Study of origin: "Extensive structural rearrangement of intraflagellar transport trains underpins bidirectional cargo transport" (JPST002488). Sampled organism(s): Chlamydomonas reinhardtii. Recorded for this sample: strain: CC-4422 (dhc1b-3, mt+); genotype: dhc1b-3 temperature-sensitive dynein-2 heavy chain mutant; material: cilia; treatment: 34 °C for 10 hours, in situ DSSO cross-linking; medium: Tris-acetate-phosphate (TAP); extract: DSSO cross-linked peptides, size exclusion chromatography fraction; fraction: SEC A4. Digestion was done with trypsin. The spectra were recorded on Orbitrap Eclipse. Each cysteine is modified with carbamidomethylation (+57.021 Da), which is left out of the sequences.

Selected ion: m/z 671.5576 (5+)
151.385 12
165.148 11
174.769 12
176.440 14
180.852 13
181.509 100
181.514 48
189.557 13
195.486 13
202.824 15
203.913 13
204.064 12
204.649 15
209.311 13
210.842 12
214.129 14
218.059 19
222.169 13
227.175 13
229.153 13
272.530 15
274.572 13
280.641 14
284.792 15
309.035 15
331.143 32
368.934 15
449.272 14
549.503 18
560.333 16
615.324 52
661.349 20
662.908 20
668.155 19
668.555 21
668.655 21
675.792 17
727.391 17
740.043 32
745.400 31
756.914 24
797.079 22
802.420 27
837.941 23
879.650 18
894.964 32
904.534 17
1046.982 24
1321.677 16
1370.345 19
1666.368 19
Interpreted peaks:
  615.324 y11^2
  745.400 y13^2
  802.420 y14^2
  837.941 y15^2
  894.964 y16^2
  218.059 b2
  331.143 b3
  1321.677 b13-H2O
  668.155 parent-NH3^5
Leading candidate: CGLATYPGHVGLLILNANFLMEVKRDGPAAR (prob. 0.60)
Precursor neutral mass: 3352.752 Da